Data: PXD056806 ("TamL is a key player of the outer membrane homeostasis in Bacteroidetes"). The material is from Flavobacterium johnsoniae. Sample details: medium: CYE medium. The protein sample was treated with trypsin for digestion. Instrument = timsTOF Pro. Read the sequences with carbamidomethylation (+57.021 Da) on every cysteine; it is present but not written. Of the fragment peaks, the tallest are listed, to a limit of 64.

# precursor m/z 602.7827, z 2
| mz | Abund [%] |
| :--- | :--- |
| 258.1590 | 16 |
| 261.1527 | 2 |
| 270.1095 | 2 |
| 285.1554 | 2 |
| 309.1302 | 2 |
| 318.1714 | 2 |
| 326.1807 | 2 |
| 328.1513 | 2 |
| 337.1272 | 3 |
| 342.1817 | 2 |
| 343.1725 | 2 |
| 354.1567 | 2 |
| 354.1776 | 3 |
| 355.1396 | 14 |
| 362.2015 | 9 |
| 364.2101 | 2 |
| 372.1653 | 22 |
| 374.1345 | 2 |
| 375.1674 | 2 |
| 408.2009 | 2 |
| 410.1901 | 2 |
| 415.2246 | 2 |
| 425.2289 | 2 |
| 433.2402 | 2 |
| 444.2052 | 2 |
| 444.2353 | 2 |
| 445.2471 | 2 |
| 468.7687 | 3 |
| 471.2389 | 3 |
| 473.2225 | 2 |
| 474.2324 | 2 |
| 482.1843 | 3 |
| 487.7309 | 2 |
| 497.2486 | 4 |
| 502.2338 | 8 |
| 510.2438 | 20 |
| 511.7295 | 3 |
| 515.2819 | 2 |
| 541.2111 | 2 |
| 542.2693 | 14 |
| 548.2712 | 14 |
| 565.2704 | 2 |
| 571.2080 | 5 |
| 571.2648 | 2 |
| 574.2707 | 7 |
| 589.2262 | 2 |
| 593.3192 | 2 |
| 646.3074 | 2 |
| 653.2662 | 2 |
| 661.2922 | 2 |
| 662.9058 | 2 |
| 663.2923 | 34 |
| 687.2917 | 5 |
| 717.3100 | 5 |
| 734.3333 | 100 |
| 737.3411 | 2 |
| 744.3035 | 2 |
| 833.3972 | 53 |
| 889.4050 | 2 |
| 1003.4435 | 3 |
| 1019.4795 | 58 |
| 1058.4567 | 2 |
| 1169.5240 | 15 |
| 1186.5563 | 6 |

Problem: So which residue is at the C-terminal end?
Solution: Lysine [K].

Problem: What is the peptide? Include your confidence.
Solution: GQWVADDATNK 0.99

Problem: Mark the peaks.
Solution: 734.3333 y7 | 1019.4795 y9 | 833.3972 y8 | 663.2923 y6 | 372.1653 b3 | 510.2438 y9++ | 542.2693 b5 | 548.2712 y5 | 355.1396 b3-NH3 | 362.2015 y3 | 574.2707 y10++ | 717.3100 y7-NH3 | 471.2389 b4 | 415.2246 y4-H2O | 565.2704 y10-H2O++ | 261.1527 y2 | 354.1567 b3-H2O | 1058.4567 b10 | 408.2009 y8-H2O++ | 433.2402 y4

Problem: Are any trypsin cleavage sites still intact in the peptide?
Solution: Zero missed sites.

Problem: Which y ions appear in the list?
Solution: y2, y3, y4, y5, y6, y7, y8, y9 and y10.

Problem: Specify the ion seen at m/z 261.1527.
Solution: m/z 261.1527 = y2; the last 2 residues (NK), charge 1+.

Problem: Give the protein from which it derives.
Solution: DNA-directed RNA polymerase subunit beta (rpoB, A5FIJ3), residues 982 to 992.